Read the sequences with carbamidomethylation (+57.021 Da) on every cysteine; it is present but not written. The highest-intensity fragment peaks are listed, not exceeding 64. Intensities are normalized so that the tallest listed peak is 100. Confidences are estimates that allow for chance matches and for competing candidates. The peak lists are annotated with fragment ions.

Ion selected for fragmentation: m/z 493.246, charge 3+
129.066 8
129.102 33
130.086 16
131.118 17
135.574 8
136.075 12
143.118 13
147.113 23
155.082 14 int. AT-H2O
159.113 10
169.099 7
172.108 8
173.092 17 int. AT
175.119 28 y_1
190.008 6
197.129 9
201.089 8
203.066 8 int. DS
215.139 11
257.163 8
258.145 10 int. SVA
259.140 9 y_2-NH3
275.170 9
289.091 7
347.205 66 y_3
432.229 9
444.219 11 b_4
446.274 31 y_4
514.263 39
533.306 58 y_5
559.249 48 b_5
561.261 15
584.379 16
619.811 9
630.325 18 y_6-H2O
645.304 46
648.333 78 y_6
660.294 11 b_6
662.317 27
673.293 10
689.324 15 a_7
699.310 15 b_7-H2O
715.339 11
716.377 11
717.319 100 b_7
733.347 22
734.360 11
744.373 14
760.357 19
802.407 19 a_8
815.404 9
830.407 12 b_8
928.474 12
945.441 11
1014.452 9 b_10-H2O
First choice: ARSEDTGLDSVATR (prob. 99%)
Modifications: none
Calculated monoisotopic mass: 1476.7168 Da
Backbone bonds with an ion: 9 of 13
Protein: Ubiquitin carboxyl-terminal hydrolase 19 (USP19, O94966)
Residues whose order the peaks leave open: A1-E4, A12-T13

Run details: Sampled organism(s): Homo sapiens. Conditions of this sample: strain: OSU-CLL; material: cells; treatment: alkyne-tagged analog 19; time: 2 h; extract: click-chemistry biotin azide streptavidin pull-down, tryptic digest. Proteolytic enzyme: trypsin. Note that the data were acquired on Orbitrap Fusion Lumos with HCD fragmentation.